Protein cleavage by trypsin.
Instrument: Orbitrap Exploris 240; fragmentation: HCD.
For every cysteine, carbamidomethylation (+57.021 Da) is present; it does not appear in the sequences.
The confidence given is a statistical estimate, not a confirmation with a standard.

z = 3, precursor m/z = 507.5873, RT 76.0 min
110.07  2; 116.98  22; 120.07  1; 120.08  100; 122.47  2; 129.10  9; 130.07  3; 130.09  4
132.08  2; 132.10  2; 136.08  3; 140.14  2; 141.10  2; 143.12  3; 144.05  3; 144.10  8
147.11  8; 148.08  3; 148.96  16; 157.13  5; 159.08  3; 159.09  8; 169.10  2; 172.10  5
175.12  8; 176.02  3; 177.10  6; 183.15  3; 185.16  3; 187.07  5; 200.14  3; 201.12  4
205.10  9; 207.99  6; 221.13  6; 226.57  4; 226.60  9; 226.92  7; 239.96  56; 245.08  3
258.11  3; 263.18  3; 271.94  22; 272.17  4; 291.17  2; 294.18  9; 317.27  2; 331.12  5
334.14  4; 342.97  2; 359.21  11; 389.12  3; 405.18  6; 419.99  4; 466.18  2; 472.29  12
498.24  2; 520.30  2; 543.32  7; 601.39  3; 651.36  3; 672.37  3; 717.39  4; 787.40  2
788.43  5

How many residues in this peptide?
The peptide has 13 residues.

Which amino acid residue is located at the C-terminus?
Arginine [R].

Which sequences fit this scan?
TFWDALDEAISPR
Reliability: 99%

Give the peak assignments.
175.12 (y_1+); 272.17 (y_2+); 359.21 (y_3+); 472.29 (y_4+); 543.32 (y_5+); 672.37 (y_6+); 787.40 (y_7+); 221.13 (a_2+); 120.08 (immonium F); 159.09 (immonium W)

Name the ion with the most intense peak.
The peak at m/z 120.08 is the ion immonium F, which here means the immonium ion of phenylalanine.

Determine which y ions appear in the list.
y1, y2, y3, y4, y5, y6 and y7.

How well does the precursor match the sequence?
Calculated m/z: 507.5842; error: +6.1 ppm.

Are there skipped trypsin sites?
No missed cleavages.